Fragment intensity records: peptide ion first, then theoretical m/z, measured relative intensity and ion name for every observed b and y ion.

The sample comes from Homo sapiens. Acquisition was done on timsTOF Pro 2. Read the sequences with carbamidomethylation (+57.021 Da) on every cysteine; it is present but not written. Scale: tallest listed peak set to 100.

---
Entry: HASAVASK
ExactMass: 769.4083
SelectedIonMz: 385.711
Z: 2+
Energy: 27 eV
mzs: [633.357, 562.320, 537.278, 475.287, 466.241, 404.250, 367.172, 305.182, 296.135, 234.145, 209.103]
intensities: [76, 92, 71, 13, 100, 100, 82, 68, 66, 28, 82]
ion: ["y7+", "y6+", "b6+", "y5+", "b5+", "y4+", "b4+", "y3+", "b3+", "y2+", "b2+"]

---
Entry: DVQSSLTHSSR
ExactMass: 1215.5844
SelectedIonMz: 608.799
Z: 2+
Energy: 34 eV
mzs: [1002.496, 874.438, 787.406, 700.374, 587.290, 517.225, 486.242, 430.193, 349.183]
intensities: [92, 85, 80, 33, 100, 83, 47, 37, 63]
ion: ["y9+", "y8+", "y7+", "y6+", "y5+", "b5+", "y4+", "b4+", "y3+"]

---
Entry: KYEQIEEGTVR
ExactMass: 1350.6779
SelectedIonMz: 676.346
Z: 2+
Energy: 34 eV
mzs: [1060.527, 931.484, 803.426, 791.393, 690.342, 662.351, 561.299, 432.257, 421.208, 292.166]
intensities: [49, 85, 100, 89, 89, 43, 79, 60, 49, 51]
ion: ["y9+", "y8+", "y7+", "b6+", "y6+", "b5+", "y5+", "y4+", "b3+", "b2+"]